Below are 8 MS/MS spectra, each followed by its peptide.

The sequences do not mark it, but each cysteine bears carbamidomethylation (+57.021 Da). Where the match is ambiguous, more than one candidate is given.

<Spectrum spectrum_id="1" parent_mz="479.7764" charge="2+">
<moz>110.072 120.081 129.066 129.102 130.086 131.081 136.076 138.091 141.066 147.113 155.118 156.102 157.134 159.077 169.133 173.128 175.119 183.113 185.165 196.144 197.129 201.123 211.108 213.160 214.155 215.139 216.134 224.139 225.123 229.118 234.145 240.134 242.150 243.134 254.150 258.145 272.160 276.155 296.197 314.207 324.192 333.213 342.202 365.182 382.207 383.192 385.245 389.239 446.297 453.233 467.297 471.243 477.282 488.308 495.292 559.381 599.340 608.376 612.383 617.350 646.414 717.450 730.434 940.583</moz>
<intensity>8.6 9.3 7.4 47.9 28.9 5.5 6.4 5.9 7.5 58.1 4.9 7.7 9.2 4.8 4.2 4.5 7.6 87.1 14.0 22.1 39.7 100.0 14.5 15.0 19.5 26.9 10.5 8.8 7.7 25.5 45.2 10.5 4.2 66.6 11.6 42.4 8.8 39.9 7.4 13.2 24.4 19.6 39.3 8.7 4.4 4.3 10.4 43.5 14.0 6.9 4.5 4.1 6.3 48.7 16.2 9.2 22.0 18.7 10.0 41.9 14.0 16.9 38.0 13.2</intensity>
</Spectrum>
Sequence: EVIEVLEK
Est. probability: 99%
Mods: none | Residues the ladder does not order: E1-V2
Peak assignments: {"a2": 201.123, "internal IE": 243.134, "y1": 147.113, "y4": 488.308, "y1-H2O": 129.102, "y3": 389.239, "y2-H2O": 258.145, "y5": 617.350, "y2": 276.155, "b3": 342.202, "y6": 730.434, "y1-NH3": 130.086, "internal IE-CO": 215.139, "b2": 229.118, "b3-H2O": 324.192, "y5-H2O": 599.340, "internal VI": 213.160, "b2-H2O": 211.108, "internal VI-CO": 185.165, "a3": 314.207, "internal IE-H2O": 225.123, "b4-H2O": 453.233, "b4": 471.243}

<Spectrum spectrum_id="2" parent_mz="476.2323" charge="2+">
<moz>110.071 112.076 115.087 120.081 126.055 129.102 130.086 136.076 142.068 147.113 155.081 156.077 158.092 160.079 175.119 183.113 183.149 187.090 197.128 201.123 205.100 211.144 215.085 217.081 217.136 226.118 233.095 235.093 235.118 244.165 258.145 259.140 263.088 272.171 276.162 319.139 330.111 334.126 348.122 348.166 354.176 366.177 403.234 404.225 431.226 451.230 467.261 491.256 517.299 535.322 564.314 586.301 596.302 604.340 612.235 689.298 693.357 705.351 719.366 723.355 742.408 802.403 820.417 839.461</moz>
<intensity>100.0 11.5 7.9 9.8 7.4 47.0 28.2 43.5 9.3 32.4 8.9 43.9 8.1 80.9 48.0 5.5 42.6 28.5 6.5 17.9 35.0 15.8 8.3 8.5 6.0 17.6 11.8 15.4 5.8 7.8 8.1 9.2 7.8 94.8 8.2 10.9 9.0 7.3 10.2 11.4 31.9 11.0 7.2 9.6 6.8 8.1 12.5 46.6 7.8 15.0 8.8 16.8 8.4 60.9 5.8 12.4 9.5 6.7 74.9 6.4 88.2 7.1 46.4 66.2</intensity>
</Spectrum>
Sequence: MTDLSQTR
Est. probability: 99%
Mods: none | Residues the ladder does not order: Q6-T7
Peak assignments: {"y6": 719.366, "y5": 604.340, "y1": 175.119, "y4": 491.256, "y7": 820.417, "a2": 205.100, "b2": 233.095, "b3": 348.122, "y3": 404.225, "y2-NH3": 259.140, "b3-H2O": 330.111, "b2-H2O": 215.085, "y1-NH3": 158.092, "y7-H2O": 802.403}

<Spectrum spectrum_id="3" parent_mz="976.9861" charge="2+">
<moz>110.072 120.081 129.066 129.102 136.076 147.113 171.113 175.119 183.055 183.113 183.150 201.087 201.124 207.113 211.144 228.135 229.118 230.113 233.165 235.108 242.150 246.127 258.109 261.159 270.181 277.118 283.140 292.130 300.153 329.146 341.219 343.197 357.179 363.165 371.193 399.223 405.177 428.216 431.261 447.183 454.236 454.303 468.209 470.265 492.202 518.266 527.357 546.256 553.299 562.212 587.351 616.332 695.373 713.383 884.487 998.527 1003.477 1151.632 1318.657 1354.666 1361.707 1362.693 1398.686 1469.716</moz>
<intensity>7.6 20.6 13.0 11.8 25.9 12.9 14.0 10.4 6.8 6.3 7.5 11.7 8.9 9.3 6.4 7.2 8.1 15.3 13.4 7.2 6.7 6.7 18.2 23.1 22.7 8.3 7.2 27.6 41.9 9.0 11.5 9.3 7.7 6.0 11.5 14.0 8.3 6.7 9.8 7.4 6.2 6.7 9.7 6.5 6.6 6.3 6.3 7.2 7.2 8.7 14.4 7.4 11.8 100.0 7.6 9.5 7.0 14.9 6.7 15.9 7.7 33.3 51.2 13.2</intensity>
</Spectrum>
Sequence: AYGAEVPDSFDTLGVAVNK
Est. probability: 99%
Mods: none | Residues the ladder does not order: A1-Y2, P7-L13, G14-V15, A16-V17
Peak assignments: {"internal AEV": 300.153, "y13": 1362.693, "b3": 292.130, "immonium Y": 136.076, "y2": 261.159, "internal LGV": 270.181, "immonium F": 120.081, "internal GAE": 258.109, "y6": 587.351, "y1": 147.113, "y1-H2O": 129.102, "internal LGVA": 341.219, "y4": 431.261, "a2": 207.113, "y3-NH3": 343.197, "internal PDSFD": 562.212, "internal GAEV": 357.179, "b2": 235.108, "internal GVA": 228.135, "b5": 492.202, "b4": 363.165}

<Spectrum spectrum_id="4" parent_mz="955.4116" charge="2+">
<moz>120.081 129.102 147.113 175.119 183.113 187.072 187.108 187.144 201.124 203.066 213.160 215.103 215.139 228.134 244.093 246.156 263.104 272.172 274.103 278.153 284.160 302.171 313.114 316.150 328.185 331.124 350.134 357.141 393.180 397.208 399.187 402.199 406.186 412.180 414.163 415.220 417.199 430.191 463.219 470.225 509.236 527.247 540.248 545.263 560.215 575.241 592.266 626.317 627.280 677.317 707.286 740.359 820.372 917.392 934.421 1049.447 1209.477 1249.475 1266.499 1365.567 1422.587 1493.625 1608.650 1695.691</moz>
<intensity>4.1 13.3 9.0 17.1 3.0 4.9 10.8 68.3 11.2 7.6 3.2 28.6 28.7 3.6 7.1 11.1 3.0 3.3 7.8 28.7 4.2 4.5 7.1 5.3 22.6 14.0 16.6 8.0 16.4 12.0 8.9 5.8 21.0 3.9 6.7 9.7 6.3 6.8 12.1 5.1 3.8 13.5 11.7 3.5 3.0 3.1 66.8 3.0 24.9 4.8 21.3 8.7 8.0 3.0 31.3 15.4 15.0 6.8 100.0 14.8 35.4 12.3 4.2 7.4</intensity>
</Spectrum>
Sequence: TLSDAGVGCDNLDWCAR
Est. probability: 99%
Mods: only the fixed ones | Residues the ladder does not order: T1-L2
Peak assignments: {"y10": 1266.499, "a2": 187.144, "y4": 592.266, "y12": 1422.587, "y7": 934.421, "b2": 215.139, "y5": 707.286, "y3": 406.186, "y1": 175.119, "y8": 1049.447, "y9": 1209.477, "y11": 1365.567, "internal SDAG": 331.124, "b6-H2O": 527.247, "y13": 1493.625, "internal LS": 201.124, "y2": 246.156, "b4-H2O": 399.187, "y6": 820.372, "internal SDA": 274.103, "internal SD": 203.066, "y15": 1695.691, "internal DAG": 244.093, "y10-NH3": 1249.475, "b4": 417.199, "internal LSD": 316.150, "b5-H2O": 470.225, "internal DA": 187.072, "b3": 302.171, "y14": 1608.650, "b3-H2O": 284.160, "internal NL": 228.134, "y4-NH3": 575.241, "b7-H2O": 626.317, "internal LS-H2O": 183.113, "y7-NH3": 917.392}

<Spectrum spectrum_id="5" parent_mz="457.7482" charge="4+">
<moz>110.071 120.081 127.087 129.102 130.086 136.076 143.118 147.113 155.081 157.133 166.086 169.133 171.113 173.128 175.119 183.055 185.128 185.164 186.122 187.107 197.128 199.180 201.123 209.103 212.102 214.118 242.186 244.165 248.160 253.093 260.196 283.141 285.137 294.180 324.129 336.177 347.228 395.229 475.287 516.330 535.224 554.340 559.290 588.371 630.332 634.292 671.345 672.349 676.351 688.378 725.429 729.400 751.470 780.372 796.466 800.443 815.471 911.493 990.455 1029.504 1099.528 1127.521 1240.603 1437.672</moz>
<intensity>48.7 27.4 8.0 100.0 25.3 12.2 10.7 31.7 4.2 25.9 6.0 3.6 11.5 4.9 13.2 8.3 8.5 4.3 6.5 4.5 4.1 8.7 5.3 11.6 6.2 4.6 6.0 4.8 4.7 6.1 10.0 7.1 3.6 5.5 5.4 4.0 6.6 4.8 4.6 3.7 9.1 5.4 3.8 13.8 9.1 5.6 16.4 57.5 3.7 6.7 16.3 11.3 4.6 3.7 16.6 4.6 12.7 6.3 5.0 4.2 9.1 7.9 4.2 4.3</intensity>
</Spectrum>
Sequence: LGPNAHDVIDAHLQSIK
Est. probability: 99%
Mods: none | Residues the ladder does not order: L1-G2, P3-I9
Peak assignments: {"y1-H2O": 129.102, "immonium H": 110.071, "y1": 147.113, "y1-NH3": 130.086, "y7": 796.466, "y6": 725.429, "y5": 588.371, "b2": 171.113, "a2": 143.118, "y2": 260.196, "internal PNAHD": 535.224, "internal PNA": 283.141, "y3": 347.228, "y8": 911.493, "y2-H2O": 242.186, "internal PNAHDV": 634.292, "internal AHD": 324.129, "y4": 475.287, "b12": 1240.603}

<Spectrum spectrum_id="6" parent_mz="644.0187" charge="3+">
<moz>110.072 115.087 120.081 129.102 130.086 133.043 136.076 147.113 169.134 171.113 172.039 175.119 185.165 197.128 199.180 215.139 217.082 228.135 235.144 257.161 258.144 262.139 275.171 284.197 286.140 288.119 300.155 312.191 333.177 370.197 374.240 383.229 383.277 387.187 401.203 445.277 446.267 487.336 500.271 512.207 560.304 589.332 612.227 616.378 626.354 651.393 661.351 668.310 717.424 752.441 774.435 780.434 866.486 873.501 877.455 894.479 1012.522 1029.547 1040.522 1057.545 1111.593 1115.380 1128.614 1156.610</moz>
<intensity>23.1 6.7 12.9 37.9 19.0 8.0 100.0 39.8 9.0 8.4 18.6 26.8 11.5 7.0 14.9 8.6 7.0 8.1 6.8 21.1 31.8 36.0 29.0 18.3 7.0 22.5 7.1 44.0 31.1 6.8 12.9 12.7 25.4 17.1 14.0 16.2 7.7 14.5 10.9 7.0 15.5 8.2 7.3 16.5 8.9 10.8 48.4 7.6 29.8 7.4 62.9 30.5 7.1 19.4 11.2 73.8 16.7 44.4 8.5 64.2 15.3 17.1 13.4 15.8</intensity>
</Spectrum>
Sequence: LLRPGNENYVITDAVQK
Est. probability: 99%
Mods: none | Protein: Proliferation-associated protein 2G4 (LOC118268095, A0A2H1WJA6) | Taxon: Spodoptera frugiperda | Residues the ladder does not order: L1-R3, P4-N6
Peak assignments: {"immonium Y": 136.076, "b8": 894.479, "b9": 1057.545, "y7": 774.435, "y6": 661.351, "a9": 1029.547, "y1": 147.113, "y1-H2O": 129.102, "y2-NH3": 258.144, "b7": 780.434, "y2": 275.171, "b3": 383.277, "internal TDA": 288.119, "y2-H2O": 257.161, "y8": 873.501, "y1-NH3": 130.086, "internal TDAV": 387.187, "y4": 445.277, "b10": 1156.610, "y5": 560.304, "a2": 199.180, "internal ITDA": 401.203, "a10": 1128.614, "y3": 374.240, "b8-NH3": 877.455, "b6": 651.393, "internal IT": 215.139, "b9-NH3": 1040.522, "internal AV": 171.113, "internal VQ": 228.135, "a7": 752.441, "a8": 866.486, "internal TD": 217.082, "internal DAV": 286.140, "internal IT-H2O": 197.128, "internal PGNEN": 512.207}

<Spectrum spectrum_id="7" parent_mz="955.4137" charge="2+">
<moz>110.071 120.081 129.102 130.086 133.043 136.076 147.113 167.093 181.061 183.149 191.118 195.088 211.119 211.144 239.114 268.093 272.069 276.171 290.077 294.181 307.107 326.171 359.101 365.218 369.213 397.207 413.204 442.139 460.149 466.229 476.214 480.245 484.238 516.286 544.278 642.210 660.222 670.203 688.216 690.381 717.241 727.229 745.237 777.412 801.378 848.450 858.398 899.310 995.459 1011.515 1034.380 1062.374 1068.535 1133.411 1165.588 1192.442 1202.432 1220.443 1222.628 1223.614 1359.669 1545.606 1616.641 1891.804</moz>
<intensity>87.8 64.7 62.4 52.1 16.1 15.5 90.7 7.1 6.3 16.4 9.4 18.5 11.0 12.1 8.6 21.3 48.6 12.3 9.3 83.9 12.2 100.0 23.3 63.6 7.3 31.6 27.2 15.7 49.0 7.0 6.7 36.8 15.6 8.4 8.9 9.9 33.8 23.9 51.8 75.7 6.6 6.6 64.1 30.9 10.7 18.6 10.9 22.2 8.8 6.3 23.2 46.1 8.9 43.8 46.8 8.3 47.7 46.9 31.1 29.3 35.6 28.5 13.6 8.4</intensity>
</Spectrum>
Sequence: [Acetyl]-SCCTHGPGYASPLDAFK
Est. probability: 99%
Mods: acetylation on the N-terminus | Protein: Methanethiol oxidase (LOC118272627, A0A9R0EMG3) | Taxon: Spodoptera frugiperda | Residues the ladder does not order: S1-C2, C3-T4, P12-L13
Peak assignments: {"internal PLD": 326.171, "y1": 147.113, "immonium H": 110.071, "y2": 294.181, "y6": 690.381, "immonium F": 120.081, "b6": 745.237, "y3": 365.218, "y1-H2O": 129.102, "y1-NH3": 130.086, "b5": 688.216, "b2-H2O": 272.069, "b11-H2O": 1202.432, "b11": 1220.443, "y11": 1165.588, "b9": 1062.374, "b10": 1133.411, "y4": 480.245, "y13": 1359.669, "a5": 660.222, "internal PLDA": 397.207, "y7": 777.412, "b14": 1545.606, "internal SPLD": 413.204, "b5-H2O": 670.203, "a9": 1034.380, "b8": 899.310, "y8": 848.450, "internal HG": 195.088, "internal PL-CO": 183.149, "immonium C(cam)": 133.043, "immonium Y": 136.076, "b15": 1616.641, "y2-H2O": 276.171, "internal PL": 211.144, "internal TH-CO": 211.119, "b2": 290.077, "y10": 1068.535, "internal PLDAF": 544.278, "internal TH": 239.114, "a11": 1192.442, "internal ASPL": 369.213, "internal HG-CO": 167.093, "internal PGYAS": 476.214, "b6-H2O": 727.229, "a6": 717.241, "y9": 1011.515}

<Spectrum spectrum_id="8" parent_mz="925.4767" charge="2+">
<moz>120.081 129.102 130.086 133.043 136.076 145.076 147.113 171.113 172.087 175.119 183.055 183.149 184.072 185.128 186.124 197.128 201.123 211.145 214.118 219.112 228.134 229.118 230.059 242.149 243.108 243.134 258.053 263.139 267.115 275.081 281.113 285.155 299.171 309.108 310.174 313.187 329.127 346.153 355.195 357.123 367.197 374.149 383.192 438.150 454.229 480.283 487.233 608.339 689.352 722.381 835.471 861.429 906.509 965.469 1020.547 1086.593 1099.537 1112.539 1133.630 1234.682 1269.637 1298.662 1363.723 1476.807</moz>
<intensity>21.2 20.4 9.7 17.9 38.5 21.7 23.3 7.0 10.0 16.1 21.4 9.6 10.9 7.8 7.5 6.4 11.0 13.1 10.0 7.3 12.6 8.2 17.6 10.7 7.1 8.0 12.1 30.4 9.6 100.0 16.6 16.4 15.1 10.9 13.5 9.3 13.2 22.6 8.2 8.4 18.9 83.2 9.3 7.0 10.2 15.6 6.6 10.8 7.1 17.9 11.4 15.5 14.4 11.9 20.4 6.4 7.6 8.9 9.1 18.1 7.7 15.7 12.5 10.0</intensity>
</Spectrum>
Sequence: CNVLETLNALNQLGYK
Est. probability: 99%
Mods: only the fixed ones | Protein: Uncharacterized protein LOC118273050 (LOC118273050, A0A9R0D9X1) | Taxon: Spodoptera frugiperda | Residues the ladder does not order: C1-N2
Peak assignments: {"b2": 275.081, "b3": 374.149, "immonium Y": 136.076, "y1": 147.113, "a3": 346.153, "y1-H2O": 129.102, "y9": 1020.547, "y3": 367.197, "y11": 1234.682, "y6": 722.381, "a1": 133.043, "y4": 480.283, "internal LNA": 299.171, "y8": 906.509, "y2": 310.174, "internal LN": 228.134, "y12": 1363.723, "b2-NH3": 258.053, "y7": 835.471, "y5": 608.339, "internal QL": 242.149, "internal NV": 214.118, "y13": 1476.807, "y1-NH3": 130.086, "y10": 1133.630, "b3-NH3": 357.123, "internal LE": 243.134, "internal AL": 185.128, "internal NV-CO": 186.124, "internal NQ": 243.108, "internal LG": 171.113, "b4": 487.233}

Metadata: Species in the dataset: Spodoptera frugiperda and Trichoplusia ni. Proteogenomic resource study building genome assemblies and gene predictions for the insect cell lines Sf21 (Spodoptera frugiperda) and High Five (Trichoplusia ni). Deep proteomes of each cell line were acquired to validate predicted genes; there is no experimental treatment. The protease here was trypsin. Fragments with a clear isotope pattern were recalculated as singly charged ions.